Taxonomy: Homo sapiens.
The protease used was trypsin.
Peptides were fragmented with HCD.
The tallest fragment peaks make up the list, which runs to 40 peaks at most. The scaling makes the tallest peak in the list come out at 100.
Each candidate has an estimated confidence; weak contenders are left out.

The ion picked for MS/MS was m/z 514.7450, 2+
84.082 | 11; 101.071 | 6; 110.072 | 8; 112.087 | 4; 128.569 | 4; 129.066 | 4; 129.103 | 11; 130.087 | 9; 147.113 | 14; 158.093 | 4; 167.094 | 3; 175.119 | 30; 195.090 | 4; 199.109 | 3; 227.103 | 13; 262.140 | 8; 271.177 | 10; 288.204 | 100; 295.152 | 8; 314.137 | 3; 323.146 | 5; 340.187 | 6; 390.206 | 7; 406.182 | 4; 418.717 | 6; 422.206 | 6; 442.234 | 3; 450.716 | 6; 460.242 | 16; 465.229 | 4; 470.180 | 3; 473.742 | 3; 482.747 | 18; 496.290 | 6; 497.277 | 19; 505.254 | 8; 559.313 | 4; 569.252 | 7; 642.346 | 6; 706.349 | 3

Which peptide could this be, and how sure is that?
GAGHM(ox)VPTDK
Confidence: 99%

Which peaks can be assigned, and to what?
y1	147.113
y2	262.140
y4	460.242
y5	559.313
y6	706.349
y7^2	422.206
y8^2	450.716
b2	129.066
b4	323.146
b5	470.180
b6	569.252
y1-H2O	129.103
y1-NH3	130.087
y4-H2O	442.234
y6-CH4SO	642.346
y7-CH4SO^2	390.206
y8-CH4SO^2	418.717
b5-CH4SO	406.182
b6-CH4SO	505.254
a2	101.071
a3	158.093
a4	295.152
precursor-CH4SO^2	482.747
int. PTD	314.137
immonium K-NH3	84.082
immonium H	110.072

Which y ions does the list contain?
y1, y2, y4, y5, y6, y7 and y8.

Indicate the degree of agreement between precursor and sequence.
Theory gives m/z 514.7451; the error is then -0.2 ppm.

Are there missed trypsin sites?
No, none.